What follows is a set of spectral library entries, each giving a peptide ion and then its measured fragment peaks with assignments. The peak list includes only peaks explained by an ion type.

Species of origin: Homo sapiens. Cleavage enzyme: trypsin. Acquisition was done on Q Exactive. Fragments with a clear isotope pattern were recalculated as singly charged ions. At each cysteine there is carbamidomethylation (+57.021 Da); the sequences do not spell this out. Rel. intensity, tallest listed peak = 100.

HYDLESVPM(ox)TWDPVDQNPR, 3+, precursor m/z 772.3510
825.419;100% (y7) / 514.273;23% (y4) / 940.447;21% (y8) / 245.095;16% (internal PM(ox)) / 727.303;15% (b6-H2O)
844.380;14% (b7) / 629.303;13% (y5) / 301.129;12% (b2) / 658.282;12% (b5) / 745.314;10% (b6)
416.155;10% (b3) / 1227.573;9% (y10) / 273.134;8% (a2) / 1126.525;8% (y9) / 398.145;7% (b3-H2O)
272.171;7% (y2) / 647.248;7% (internal PM(ox)TWD) / 529.240;7% (b4) / 346.142;7% (internal PM(ox)T) / 816.386;6% (a7)
255.145;4% (y2-NH3) / 554.254;4% (internal PVDQN) / 728.362;4% (y6) / 808.389;3% (y7-NH3) / 328.133;3% (internal PM(ox)T-H2O)
612.272;3% (y5-NH3) / 501.246;3% (a4) / 312.155;3% (internal DPV) / 497.247;2% (y4-NH3) / 386.215;2% (y3)
369.187;2% (y3-NH3) / 640.272;2% (b5-H2O) / 440.212;2% (internal PVDQ) / 427.183;1% (internal DPVD) / 197.128;1% (internal VP)
302.115;1% (internal WD) / 923.425;1% (b8-H2O) / 403.163;1% (internal TWD) / 1471.663;1% (y12) / 217.100;1% (internal PM(ox)-CO)
717.321;1% (a6)
Chance of being right: 0.99

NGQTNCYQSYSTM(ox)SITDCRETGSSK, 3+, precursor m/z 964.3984
924.420;100% (y8) / 1140.495;91% (y10) / 1340.633;34% (y12) / 300.131;32% (b3) / 283.104;27% (b3-NH3)
1253.562;23% (y11) / 1861.825;22% (y17-CH4SO) / 378.201;16% (y4) / 1838.792;16% (y16) / 1675.715;15% (y15)
275.081;11% (internal NC) / 376.128;11% (internal TNC) / 296.107;11% (internal CY-CO) / 1123.487;10% (y10-NH3) / 324.101;10% (internal CY)
234.145;9% (y2) / 216.098;9% (internal TN) / 452.163;9% (internal CYQ) / 1018.930;8% (y18-NH3 2+) / 1039.464;8% (y9)
906.407;8% (y8-H2O) / 479.247;7% (y5) / 670.810;7% (y12 2+) / 462.721;6% (y8 2+) / 282.120;5% (b3-H2O)
794.857;5% (y14 2+) / 566.205;5% (internal NCYQ) / 764.396;5% (y7) / 570.747;4% (y10 2+) / 453.712;4% (y8-H2O 2+)
198.088;3% (internal TN-H2O) / 186.087;3% (internal GQ)
Chance of being right: 0.99